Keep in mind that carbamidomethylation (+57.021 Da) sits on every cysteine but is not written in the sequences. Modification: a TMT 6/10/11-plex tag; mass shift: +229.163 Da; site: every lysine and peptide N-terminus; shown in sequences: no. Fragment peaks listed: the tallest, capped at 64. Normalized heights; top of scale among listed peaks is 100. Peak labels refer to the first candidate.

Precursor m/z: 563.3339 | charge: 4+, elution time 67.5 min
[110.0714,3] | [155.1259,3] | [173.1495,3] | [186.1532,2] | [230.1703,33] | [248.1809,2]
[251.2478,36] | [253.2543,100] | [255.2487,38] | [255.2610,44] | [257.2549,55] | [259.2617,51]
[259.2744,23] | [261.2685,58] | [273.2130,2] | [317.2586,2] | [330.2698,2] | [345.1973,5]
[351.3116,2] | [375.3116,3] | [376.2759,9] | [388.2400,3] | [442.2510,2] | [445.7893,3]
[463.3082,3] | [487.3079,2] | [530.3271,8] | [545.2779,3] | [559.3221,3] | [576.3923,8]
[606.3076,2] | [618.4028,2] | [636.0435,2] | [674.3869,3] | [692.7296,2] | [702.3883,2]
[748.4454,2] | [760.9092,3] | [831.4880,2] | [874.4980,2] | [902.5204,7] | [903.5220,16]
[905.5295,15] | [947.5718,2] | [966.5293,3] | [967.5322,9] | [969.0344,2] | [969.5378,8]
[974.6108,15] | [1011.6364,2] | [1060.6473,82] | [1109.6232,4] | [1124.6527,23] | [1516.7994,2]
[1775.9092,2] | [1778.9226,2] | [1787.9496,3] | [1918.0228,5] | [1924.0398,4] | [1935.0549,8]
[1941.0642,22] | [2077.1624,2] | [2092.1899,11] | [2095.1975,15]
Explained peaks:
y1 +K 376.2759
y2 +S 463.3082
y3 +L 576.3923
y11(3+) 636.0435
b1 +D 345.1973
b3 +AE 545.2779
y4-NH3 674.3869
a2 388.2400
intact tag 230.1703
Best match: DAEKNEGKDLSK [highly likely]
Chemical formula: C86[13C]16H172N20[15N]4O31 | Calculated monoisotopic mass: 2249.3039 Da | Precursor mass error: +1.2 ppm | Bond coverage: 5 of 11 | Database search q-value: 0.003 | Protein: 26S proteasome regulatory subunit N8 (MGAL_10B046424, A0A8B6GN58) | Protein positions: 173-184 | Stretches of unproven order: A2-E3, K4-D9

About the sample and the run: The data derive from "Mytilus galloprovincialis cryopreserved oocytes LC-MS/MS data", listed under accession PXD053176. The sample analysed here came from Mytilus galloprovincialis. Sample conditions: material: oocytes; multiplexed conditions: seawater control, DMSO 1.5 M, ethylene glycol 1.5 M, each cryoprotectant with flash freezing or monitored slow freezing; fraction: 4. Proteins were proteolysed with trypsin. Source instrument: LTQ Orbitrap Elite.